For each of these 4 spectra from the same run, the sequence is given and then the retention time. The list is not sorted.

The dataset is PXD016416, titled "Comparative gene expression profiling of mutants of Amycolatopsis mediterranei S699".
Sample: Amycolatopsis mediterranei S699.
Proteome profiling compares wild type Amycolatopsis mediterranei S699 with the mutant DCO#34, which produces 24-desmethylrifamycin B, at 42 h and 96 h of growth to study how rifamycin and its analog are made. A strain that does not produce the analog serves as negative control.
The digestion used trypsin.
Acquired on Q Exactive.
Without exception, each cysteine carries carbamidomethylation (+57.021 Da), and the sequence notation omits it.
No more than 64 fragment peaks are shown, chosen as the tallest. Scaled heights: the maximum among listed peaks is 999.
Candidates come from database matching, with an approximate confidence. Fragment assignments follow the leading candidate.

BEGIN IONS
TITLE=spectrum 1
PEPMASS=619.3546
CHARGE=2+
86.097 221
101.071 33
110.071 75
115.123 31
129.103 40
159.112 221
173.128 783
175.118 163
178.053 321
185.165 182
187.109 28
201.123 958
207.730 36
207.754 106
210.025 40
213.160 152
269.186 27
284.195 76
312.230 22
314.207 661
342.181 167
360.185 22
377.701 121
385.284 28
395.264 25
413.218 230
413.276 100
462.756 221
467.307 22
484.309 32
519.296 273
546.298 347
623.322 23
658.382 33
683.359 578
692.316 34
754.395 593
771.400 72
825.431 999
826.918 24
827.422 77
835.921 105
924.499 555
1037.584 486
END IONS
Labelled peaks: y1 175.118, y5 546.298, y6 683.359, y6++ 342.181, y7 754.395, y7++ 377.701, y8 825.431, y8++ 413.218, y9 924.499, y9++ 462.756, y10 1037.584, y10++ 519.296, b2 201.123, b3 314.207, b4 413.276, b5 484.309, b4-H2O 395.264, a2 173.128, VL-CO internal 185.165, VL internal 213.160, LVA internal 284.195, VLV internal 312.230, L/I immonium 86.097, H immonium 110.071
Possible identities:
1. TVLVAAHGNSLR, probability 0.99
Recorded at 30.0 min

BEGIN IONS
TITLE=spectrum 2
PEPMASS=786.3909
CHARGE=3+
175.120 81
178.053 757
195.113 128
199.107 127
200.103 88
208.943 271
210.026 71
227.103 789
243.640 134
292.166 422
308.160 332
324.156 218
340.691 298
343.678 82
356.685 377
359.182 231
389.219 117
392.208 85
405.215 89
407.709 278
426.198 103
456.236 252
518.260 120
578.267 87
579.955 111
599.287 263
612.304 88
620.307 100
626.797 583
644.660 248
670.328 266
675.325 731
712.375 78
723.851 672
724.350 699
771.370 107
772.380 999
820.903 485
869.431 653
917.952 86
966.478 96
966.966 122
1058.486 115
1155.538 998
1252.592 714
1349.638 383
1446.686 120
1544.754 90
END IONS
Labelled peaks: y1 175.120, y5 599.287, y6 670.328, y7 771.370, y10 1058.486, y11 1155.538, y11++ 578.267, y12 1252.592, y12++ 626.797, y13 1349.638, y13++ 675.325, y14 1446.686, y14++ 723.851, y15++ 772.380, y16++ 820.903, y17++ 869.431, y18++ 917.952, y19++ 966.478, b3 200.103, b5 426.198, b7 620.307, PP internal 195.113, PE-CO internal 199.107, PE internal 227.103, PPP internal 292.166, PEP internal 324.156, PPPP internal 389.219, PEPPP internal 518.260, y14++ isotope 724.350
Possible identities:
1. GAAPEPPPPPPPPPGETTATGHER, probability 0.99
Recorded at 32.1 min

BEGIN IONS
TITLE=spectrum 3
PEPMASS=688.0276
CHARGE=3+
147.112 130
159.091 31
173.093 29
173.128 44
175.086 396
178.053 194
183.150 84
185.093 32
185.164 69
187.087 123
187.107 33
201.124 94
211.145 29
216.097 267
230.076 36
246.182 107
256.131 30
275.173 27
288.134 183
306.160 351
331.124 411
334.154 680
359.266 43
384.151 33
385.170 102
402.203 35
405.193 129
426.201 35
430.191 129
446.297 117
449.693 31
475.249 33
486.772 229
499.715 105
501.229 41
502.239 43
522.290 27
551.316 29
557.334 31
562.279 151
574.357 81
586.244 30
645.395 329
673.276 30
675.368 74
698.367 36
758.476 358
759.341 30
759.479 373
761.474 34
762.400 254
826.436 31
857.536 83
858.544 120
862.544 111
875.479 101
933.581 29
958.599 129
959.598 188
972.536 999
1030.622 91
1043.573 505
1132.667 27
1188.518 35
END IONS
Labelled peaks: y1 147.112, y2 246.182, y3 359.266, y4 446.297, y5 574.357, y6 645.395, y7 758.476, y8 857.536, y9 958.599, b2 216.097, b3 331.124, b4 430.191, b5 501.229, b7 673.276, y5-NH3 557.334, GDG internal 230.076
Possible identities:
1. TNDVAGDGTTTATVLAQSLVK, probability 0.99
Further peaks fit a co-eluting peptide: FWAPLSLSAEQK (2+), giving y2 275.173, b2 334.154, b3 405.193, y4 475.249, y5 562.279, y6 675.368, y7 762.400, y8 875.479, y9 972.536, y10 1043.573
Recorded at 48.3 min

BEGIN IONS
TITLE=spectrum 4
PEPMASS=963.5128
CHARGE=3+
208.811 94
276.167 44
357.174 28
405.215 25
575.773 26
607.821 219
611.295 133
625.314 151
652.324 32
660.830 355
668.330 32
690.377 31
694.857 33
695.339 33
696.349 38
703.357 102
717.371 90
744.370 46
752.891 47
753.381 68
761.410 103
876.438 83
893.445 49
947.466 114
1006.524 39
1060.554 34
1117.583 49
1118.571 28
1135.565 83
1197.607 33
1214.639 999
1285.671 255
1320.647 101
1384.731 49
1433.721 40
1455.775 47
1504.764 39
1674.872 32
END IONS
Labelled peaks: y2 276.167, y3 405.215, y6 690.377, y7 761.410, y8 876.438, y9 947.466, y10 1060.554, y11 1117.583, y12 1214.639, y12++ 607.821, y13 1285.671, y14 1384.731, y15 1455.775, b9 893.445, b10 1006.524, b11 1135.565, b12++ 625.314, b13 1320.647, b13++ 660.830, b14 1433.721, b14++ 717.371, b15 1504.764, b15++ 752.891, b17 1674.872, y12-NH3 1197.607, b13-NH3++ 652.324, b15-NH3++ 744.370, LEN internal 357.174
Possible identities:
1. VTAAGQHEVLENALAVAPGLADATLAETR, probability 0.99
Recorded at 52.8 min